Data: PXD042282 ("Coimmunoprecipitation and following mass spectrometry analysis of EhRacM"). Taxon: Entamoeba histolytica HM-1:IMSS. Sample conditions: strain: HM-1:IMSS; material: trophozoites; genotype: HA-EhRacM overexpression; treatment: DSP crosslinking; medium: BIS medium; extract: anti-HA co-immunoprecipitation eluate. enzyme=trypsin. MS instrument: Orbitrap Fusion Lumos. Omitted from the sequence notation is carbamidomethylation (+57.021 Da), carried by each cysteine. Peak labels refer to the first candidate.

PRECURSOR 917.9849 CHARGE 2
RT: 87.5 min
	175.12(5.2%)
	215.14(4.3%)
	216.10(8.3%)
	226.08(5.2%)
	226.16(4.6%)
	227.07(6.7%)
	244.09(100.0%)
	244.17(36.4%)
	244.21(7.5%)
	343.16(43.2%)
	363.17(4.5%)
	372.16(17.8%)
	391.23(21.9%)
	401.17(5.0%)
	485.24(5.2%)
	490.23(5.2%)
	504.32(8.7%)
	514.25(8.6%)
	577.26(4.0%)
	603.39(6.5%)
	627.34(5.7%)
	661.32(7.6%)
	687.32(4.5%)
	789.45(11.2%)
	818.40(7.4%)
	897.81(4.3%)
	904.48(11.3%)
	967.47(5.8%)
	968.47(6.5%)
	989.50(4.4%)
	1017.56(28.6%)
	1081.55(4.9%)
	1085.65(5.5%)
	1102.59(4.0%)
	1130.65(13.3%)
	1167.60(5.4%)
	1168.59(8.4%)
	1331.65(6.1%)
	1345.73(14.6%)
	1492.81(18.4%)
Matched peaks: 244.17 y2, 391.23 y3, 504.32 y4, 603.39 y5, 789.45 y7, 904.48 y8, 1017.56 y9, 1130.65 y10, 1345.73 y12, 1492.81 y13, 244.09 b2, 343.16 b3, 490.23 b4, 577.26 b5, 818.40 b7, 1331.65 b12, 226.16 y2-18, 226.08 b2-18, 227.07 b2-17, 216.10 a2, 363.17 FSQ internal, 401.17 DGEV internal
Proposed sequence: DQVFSQILDGEVLFPK
Probability: 0.99
Modifications: none | Chemical formula: C85H131N19O26 | Share of listed intensity explained: 76% | Cleavages seen: 12 of 15 | Protein match: non-specific serine/threonine protein kinase (EHI_044640, C4LT85) | Neutral mass: 1833.955 Da | Order not shown by the fragments: D1-Q2, G10-E11, P15-K16